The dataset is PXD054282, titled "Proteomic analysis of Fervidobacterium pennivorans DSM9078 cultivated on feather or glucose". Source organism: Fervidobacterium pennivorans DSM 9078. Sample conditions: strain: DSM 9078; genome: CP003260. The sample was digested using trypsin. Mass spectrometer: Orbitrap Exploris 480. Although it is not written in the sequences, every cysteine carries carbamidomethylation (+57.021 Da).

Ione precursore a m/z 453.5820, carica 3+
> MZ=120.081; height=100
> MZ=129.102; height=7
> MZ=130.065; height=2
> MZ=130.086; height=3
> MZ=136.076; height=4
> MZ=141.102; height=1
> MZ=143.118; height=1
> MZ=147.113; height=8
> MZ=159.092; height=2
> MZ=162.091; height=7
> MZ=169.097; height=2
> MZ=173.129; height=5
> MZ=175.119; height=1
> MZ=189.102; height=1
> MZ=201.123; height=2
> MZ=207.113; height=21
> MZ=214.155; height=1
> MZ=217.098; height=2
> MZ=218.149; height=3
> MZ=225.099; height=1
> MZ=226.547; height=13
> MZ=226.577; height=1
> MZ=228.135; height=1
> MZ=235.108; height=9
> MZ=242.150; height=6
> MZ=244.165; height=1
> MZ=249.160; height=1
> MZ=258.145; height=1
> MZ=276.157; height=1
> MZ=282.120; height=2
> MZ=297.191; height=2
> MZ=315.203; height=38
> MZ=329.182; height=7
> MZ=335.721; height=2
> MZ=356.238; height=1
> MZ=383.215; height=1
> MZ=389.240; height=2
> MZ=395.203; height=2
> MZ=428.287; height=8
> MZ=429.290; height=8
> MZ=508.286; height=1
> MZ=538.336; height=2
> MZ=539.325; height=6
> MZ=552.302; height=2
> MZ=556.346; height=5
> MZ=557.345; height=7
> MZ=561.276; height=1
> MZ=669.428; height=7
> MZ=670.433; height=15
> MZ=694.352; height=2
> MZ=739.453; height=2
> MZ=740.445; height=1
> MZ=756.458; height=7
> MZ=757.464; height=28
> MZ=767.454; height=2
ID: SHGLIADIYLEK (prob. 90%)
PTMs: none
Formula: C62H99N15O19
Calculated monoisotopic mass: 1357.7242 Da
Mass error: +0.0 ppm
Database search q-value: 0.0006
Protein: Glycosyl transferase (Ferpe_1851, H9UEF8)
Protein positions: 508-519
Residues the ladder does not order: S1-H2, A6-D7
Annotated peaks:
147.113  y1
129.102  y1-H2O
136.076  Imm-Y
130.086  y1-NH3
552.302  y4
389.240  y3
282.120  b3
694.352  b7
395.203  b4
508.286  b5
258.145  y2-H2O
189.102  b4-H2O(2+)
225.099  b2
276.157  y2